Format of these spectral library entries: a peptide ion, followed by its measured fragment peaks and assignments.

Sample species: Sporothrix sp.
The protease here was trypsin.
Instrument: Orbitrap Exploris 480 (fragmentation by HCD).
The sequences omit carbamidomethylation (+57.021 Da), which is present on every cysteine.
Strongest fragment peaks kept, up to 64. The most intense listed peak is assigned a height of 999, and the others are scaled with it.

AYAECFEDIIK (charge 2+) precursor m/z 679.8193
120.081 273 immonium F
129.102 183 y1-H2O
130.086 302 y1-NH3
133.043 55 immonium C(cam)
136.076 613 immonium Y
147.113 172 y1
159.092 48
169.134 78
173.092 67
175.123 66
183.149 72
185.165 97
197.128 85
199.181 109
201.087 67
205.119 60
207.113 495 a2
212.140 62
213.087 52
213.161 58
215.139 68
217.134 667
226.119 122
228.134 55
229.155 49
230.115 58
235.108 280 b2
244.130 77
245.129 999
260.198 65 y2
263.138 133
278.151 57 a3
293.150 263
306.146 64 b3
321.145 302
323.172 73
360.193 332
418.198 82
468.248 76
488.308 55 y4
523.255 48
527.283 112
552.179 54 CFED internal
558.291 56
567.308 63
579.793 50
607.822 51
616.833 53
617.349 74 y5
620.267 58
719.375 77
764.420 95 y6
806.360 103
838.430 115
924.451 135 y7
946.506 60
1018.550 48
1033.482 48
1053.487 91 y8
1061.527 71
1124.527 158 y9
1132.602 111
1133.590 48
1158.586 65
Match confidence: near certain, 99%

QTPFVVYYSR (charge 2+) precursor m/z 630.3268
120.081 230 immonium F
129.102 336
130.086 155
136.076 248 immonium Y
140.071 127
147.113 240
155.082 178
159.113 424
171.149 190
175.119 160 y1
177.103 100
183.149 105
184.108 177
185.092 172
186.123 166
187.108 150
202.120 109 a2
212.104 157 b2-H2O
217.133 222
235.118 93
245.129 254
246.182 120
270.108 360
286.139 136
316.151 96
319.140 205
339.131 115
356.157 99
360.226 106
384.151 301
434.193 89
475.714 161
489.709 999
515.251 126
523.765 294
528.291 182
530.299 116
532.252 260
546.251 768
564.315 708
581.787 130
588.279 161 y4
595.783 132
660.310 110
663.389 106
687.345 320 y5
688.812 256
703.354 89
721.307 116
777.424 105
786.416 261 y6
790.385 238
792.315 100
850.351 183
892.452 102
903.471 109
932.456 105
933.475 147 y7
949.472 184
978.410 356
1030.537 504 y8
1046.531 123
1091.498 262
1190.550 146
Match confidence: near certain, 99%

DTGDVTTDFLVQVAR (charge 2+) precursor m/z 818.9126
120.081 627 immonium F
129.102 464
136.076 562
143.083 173
147.112 288
155.083 145
159.093 195
169.098 129
175.119 387 y1
183.151 162
189.088 260 a2
197.130 138
199.073 129 b2-H2O
201.124 207
205.099 183
211.146 162
212.105 148
215.140 378
217.082 433 b2
226.121 243
229.156 236
230.114 284
234.147 190
244.132 188
246.158 141 y2
256.095 187 b3-H2O
256.166 689
268.168 145
274.108 161 b3
347.231 230
369.253 241
370.254 378
371.122 159 b4-H2O
389.130 531 b4
448.279 204
449.282 282
450.285 329
452.290 388
453.291 585
454.293 600
470.304 146
471.305 313
473.280 295 y4
562.368 144
563.366 235
565.377 131
566.376 232
567.378 381
675.459 170
676.453 510
685.439 143 y6
704.383 137
775.523 833
800.521 227
801.507 318
832.516 345 y7
947.537 318 y8
979.495 273
1048.579 602 y9
1078.572 251
1083.582 149
1149.628 999 y10
1178.688 356
1248.688 229 y11
Match confidence: near certain, 99%